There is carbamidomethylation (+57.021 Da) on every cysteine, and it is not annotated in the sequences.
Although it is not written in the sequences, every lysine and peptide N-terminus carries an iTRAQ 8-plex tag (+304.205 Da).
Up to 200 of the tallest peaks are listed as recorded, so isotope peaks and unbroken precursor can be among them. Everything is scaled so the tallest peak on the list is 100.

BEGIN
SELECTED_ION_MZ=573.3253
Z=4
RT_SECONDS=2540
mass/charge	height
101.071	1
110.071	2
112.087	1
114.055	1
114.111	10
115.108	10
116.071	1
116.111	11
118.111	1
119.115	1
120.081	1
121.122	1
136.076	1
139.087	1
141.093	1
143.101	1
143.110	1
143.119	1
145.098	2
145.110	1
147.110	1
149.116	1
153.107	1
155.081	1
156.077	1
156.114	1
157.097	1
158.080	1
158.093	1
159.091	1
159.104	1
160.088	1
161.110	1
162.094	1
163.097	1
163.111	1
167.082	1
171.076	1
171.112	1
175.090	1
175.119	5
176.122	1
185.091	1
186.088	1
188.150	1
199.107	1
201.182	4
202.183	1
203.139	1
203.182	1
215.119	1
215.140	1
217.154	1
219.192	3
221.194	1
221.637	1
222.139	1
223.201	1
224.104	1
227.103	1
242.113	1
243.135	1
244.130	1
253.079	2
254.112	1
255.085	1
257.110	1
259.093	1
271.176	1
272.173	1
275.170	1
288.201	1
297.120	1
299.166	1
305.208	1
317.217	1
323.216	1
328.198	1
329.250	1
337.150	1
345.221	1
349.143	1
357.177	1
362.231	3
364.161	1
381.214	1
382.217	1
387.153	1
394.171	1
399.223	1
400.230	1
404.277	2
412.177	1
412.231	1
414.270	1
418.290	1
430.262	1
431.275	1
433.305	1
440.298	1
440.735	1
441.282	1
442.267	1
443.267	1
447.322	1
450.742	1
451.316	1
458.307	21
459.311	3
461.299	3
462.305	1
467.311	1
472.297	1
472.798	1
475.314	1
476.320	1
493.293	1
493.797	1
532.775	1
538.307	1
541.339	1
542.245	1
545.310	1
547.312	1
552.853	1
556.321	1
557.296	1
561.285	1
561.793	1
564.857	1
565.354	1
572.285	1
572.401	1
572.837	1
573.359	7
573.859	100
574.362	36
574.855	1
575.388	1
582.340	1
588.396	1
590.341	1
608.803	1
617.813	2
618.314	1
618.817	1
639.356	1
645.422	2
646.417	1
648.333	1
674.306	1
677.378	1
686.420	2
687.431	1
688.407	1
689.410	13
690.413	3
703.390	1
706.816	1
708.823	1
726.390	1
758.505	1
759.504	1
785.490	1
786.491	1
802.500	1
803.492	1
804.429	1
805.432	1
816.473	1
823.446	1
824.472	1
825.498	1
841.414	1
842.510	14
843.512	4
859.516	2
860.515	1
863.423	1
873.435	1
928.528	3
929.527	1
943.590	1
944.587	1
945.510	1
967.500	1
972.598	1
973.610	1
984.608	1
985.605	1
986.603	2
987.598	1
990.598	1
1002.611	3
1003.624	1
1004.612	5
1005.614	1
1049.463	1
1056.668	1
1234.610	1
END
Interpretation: no peptide assigned
Precursor neutral mass: 2289.272 Da

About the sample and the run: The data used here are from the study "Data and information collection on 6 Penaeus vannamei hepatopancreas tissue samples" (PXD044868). The specimen is from Penaeus vannamei. Proteins were cut into peptides with trypsin. The peptides were measured on Q Exactive HF.